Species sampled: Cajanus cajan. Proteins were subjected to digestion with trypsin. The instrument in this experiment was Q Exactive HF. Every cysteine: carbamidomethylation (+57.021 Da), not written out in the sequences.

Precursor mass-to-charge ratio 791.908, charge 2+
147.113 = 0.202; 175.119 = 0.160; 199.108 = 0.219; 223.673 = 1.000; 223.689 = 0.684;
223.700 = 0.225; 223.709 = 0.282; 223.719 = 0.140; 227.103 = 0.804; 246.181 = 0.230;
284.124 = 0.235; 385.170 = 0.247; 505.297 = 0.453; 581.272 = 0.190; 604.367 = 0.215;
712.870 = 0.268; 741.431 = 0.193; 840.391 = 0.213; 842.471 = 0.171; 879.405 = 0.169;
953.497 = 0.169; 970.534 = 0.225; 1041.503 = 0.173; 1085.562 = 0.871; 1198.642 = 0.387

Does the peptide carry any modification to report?
None to report.

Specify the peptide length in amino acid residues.
Number of residues: 15.

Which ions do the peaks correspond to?
147.113  y1
246.181  y2
505.297  y5
604.367  y6
741.431  y7
842.471  y8
970.534  y9
1085.562  y10
1198.642  y11
712.870  y13^2
385.170  b4
953.497  y9-NH3
199.108  internal PE-CO
227.103  internal PE
284.124  internal GPE

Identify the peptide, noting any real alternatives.
TGPEIDQTHVSTAVK (very high)

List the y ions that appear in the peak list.
y1, y2, y5, y6, y7, y8, y9, y10, y11 and y13.

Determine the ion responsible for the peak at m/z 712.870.
It is y13^2 at m/z 712.870: the last 13 residues (PEIDQTHVSTAVK), charge 2+.

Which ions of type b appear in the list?
b4.